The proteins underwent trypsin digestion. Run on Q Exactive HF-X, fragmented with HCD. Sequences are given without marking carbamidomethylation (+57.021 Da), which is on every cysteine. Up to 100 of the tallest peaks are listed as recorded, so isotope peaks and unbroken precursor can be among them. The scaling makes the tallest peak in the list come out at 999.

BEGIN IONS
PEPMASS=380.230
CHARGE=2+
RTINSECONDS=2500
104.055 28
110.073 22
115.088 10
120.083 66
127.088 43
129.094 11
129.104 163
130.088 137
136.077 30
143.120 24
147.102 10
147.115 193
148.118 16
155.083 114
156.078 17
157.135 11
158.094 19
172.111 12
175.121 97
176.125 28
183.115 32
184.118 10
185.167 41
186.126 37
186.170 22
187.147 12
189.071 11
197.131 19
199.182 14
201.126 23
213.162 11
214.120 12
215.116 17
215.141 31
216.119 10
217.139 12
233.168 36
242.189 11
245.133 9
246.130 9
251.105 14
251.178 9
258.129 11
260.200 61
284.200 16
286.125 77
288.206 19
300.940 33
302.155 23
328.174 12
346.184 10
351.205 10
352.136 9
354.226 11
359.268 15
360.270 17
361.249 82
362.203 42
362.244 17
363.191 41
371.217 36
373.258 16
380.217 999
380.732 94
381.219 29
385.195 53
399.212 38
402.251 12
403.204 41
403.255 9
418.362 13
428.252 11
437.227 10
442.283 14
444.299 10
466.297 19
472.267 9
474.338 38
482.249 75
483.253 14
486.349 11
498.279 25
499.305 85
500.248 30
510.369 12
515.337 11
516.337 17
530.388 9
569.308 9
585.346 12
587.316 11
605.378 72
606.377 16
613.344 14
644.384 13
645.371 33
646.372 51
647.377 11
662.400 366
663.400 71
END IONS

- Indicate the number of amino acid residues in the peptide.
  It has 7 residues.

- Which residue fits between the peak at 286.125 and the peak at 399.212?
  A gap of 113.087 fits leucine or isoleucine (L/I), residue mass 113.084.

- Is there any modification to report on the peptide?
  Nope.

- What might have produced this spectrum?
  1. PGMITLK [very strong, 99%]

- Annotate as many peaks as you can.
  Imm-M 104.055; a(2) 127.088; y(1)-H2O 129.104; y(1)-NH3 130.088; y(1) 147.115; y(1) M+1 148.118; b(2) 155.083; int(IT-CO) 187.147; int(GM) 189.071; int(IT-H2O) 197.131; int(IT) 215.141; int(MI-CO) 217.139; y(2)-H2O 242.189; int(MI) 245.133; a(3) 258.129; y(2) 260.200; b(3) 286.125; int(GMI) 302.155; int(MIT-H2O) 328.174; int(MIT) 346.184; y(3) 361.249; a(4) 371.217; b(4) 399.212; int(GMIT) 403.204; y(4) 474.338; b(5)-H2O 482.249; b(5)-H2O M+1 483.253; y(5) 605.378; y(5) M+1 606.377; b(6) 613.344; y(6)-H2O 644.384; y(6)-NH3 645.371; y(6) 662.400; y(6) M+1 663.400

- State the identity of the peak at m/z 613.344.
  At m/z 613.344: b(6), corresponding to the first 6 residues (PGMITL), charge 1+.